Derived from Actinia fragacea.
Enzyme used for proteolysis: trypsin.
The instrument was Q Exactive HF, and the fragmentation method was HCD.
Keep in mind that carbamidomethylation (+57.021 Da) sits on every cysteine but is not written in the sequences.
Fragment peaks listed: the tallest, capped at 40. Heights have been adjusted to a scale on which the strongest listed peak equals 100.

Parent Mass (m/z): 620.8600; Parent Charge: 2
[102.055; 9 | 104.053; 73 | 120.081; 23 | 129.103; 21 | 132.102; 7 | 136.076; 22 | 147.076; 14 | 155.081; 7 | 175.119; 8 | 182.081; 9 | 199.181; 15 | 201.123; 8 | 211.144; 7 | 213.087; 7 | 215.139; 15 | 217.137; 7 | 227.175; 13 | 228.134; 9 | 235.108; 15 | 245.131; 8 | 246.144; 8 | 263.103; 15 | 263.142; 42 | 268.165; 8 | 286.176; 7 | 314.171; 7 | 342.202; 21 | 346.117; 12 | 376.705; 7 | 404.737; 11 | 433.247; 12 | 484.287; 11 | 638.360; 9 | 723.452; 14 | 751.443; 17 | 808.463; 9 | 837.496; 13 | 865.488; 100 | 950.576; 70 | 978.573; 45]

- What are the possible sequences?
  {"VRDLPGIGGIML": "99%"}

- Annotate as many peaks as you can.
  b9 at 865.49 | imm M at 104.05 | a10 at 950.58 | b10 at 978.57 | y2 at 263.14 | b7 at 751.44 | a7 at 723.45 | a9 at 837.50 | y4 at 433.25 | b4 at 484.29 | b8^2 at 404.74 | b6 at 638.36 | int. GIG at 228.13 | b8 at 808.46 | y2-H2O at 245.13 | int. LPG at 268.17 | y1 at 132.10 | int. PG at 155.08 | int. LP at 211.14

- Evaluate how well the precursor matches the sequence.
  Against the calculated m/z of 620.8577, the error is +3.6 ppm.

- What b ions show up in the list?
  b4, b6, b7, b8, b9 and b10.

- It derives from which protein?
  chitinase (LOC116307000, A0A6P8J0J2, Actinia tenebrosa), residues 305 to 316.

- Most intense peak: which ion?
  Peak m/z 865.488 -> b9: the first 9 residues (VRDLPGIGG), charge 1+.